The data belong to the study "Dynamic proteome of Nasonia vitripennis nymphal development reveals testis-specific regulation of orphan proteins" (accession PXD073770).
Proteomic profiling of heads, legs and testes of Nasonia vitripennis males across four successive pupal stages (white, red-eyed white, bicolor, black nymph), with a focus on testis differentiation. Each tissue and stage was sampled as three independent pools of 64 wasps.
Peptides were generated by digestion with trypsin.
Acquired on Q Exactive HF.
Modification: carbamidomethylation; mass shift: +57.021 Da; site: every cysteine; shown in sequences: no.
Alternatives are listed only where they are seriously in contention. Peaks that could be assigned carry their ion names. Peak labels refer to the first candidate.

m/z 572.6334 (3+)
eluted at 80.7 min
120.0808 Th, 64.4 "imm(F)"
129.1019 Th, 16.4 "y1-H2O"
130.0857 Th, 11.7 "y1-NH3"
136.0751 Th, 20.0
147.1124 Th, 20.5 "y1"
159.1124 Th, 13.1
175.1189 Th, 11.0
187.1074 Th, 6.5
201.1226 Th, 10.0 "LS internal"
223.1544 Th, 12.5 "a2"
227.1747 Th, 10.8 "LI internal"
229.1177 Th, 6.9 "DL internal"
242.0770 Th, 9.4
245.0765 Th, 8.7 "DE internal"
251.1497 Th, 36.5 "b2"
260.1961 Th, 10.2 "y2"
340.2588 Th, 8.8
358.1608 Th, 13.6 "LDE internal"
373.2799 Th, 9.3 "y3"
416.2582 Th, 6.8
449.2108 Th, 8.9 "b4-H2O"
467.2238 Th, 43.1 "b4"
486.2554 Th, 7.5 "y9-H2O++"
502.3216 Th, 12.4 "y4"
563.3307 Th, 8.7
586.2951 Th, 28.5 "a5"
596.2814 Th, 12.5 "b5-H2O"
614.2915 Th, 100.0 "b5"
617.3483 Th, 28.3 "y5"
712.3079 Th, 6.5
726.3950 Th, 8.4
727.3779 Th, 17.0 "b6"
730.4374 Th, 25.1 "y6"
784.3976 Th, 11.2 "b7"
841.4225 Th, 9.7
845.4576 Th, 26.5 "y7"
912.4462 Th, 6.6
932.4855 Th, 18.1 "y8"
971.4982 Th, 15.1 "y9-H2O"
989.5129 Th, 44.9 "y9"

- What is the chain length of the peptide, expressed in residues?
  It has 15 residues.

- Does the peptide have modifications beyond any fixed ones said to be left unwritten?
  No, nothing to report.

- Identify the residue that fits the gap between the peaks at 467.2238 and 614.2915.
  The peaks are 147.0677 apart, matching phenylalanine (F) with residue mass 147.0684.

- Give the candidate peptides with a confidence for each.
  - HLSEFLGSDLDELIK (almost certain)